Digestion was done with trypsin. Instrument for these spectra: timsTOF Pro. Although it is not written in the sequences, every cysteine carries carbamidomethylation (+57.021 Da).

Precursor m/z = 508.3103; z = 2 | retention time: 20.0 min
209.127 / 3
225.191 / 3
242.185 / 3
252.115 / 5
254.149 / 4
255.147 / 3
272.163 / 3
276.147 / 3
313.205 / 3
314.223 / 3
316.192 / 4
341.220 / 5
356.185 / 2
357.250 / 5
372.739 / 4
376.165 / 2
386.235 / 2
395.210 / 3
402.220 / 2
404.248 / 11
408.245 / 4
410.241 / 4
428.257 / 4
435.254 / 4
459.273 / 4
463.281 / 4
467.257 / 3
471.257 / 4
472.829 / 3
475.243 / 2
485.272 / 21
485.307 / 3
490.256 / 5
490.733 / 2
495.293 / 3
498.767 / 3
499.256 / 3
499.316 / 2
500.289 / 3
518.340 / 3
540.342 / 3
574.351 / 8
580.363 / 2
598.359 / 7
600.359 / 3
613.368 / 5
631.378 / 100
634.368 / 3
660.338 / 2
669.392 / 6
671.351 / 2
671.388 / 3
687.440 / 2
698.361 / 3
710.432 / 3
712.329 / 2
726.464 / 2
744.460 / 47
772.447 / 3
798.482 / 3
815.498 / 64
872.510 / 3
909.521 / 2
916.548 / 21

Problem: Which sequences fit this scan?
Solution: VTAIGGLKEK
Match probability: 0.99
Other candidates: none close

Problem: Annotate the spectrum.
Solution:
631.378  y6
815.498  y8
744.460  y7
916.548  y9
404.248  y3
574.351  y5
613.368  y6-H2O
341.220  int. IGGL
435.254  b9 2+
372.739  y7 2+
254.149  b3-H2O
408.245  y8 2+
316.192  y6 2+
272.163  b3
242.185  int. LK
798.482  y8-NH3
386.235  y3-H2O
726.464  y7-H2O
499.316  y4-H2O

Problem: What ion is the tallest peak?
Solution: m/z: 631.378 | Ion: y6 | Description: the last 6 residues (GGLKEK), charge 1+

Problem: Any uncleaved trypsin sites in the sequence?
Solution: 1 in total, after K8.

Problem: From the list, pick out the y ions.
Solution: y3, y5, y6, y7, y8 and y9.

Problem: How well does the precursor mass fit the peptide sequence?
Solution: The calculated m/z equals 508.3109; accordingly, the error equals -1.3 ppm.